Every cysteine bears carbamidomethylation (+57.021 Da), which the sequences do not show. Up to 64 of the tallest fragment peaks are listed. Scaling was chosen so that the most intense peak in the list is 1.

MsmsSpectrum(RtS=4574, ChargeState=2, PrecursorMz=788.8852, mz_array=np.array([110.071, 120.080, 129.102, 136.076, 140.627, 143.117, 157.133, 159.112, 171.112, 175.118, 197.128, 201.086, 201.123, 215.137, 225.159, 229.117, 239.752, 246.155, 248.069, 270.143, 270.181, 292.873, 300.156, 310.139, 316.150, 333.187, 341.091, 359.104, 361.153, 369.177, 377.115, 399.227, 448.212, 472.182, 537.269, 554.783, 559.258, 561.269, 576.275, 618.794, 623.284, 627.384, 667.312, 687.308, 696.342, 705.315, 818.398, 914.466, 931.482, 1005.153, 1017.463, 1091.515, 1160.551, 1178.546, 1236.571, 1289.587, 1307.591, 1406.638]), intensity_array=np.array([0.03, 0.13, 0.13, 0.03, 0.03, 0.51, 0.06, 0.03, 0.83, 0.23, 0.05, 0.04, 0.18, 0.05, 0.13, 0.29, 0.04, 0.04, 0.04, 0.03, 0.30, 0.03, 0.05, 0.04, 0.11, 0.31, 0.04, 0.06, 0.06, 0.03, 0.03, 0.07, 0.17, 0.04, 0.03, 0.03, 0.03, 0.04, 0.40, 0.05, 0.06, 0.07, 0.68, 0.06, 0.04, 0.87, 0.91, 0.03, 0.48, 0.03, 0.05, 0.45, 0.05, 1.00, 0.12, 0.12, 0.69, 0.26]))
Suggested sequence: AVVESCLLEQDSAR - confident
Modified residues: only the fixed ones; Formula: C64H109N19O25S; Calculated mass: 1575.7563 Da; Precursor error: -0.3 ppm; Share of listed intensity explained: 76%
Interpreted peaks:
mz,ion
1178.546,y10+
818.398,y7+
705.315,y6+
171.112,b2+
1307.591,y11+
143.117,a2+
931.482,y8+
1091.515,y9+
576.275,y5+
333.187,y3+
270.181,b3+
229.117,internal-VE
175.118,y1+
201.123,internal-VE-CO
448.212,y4+
1289.587,y11-H2O+
316.150,internal-VES
399.227,b4+
361.153,internal-SCL
687.308,y6-H2O+
359.104,internal-ESC-H2O
246.155,y2+
248.069,internal-SC
377.115,internal-ESC

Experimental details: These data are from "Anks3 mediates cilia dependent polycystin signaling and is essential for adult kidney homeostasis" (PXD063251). Sampled organism(s): Mus musculus. Recorded for this sample: strain: Pkd1 flox/flox; Pax8rtTA; TetOCre; material: primary kidney cell culture; extract: anti-Anks3 immunoprecipitate, 75 kDa gel band. Digested with trypsin. The mass spectrometer used for acquisition was Q Exactive Plus.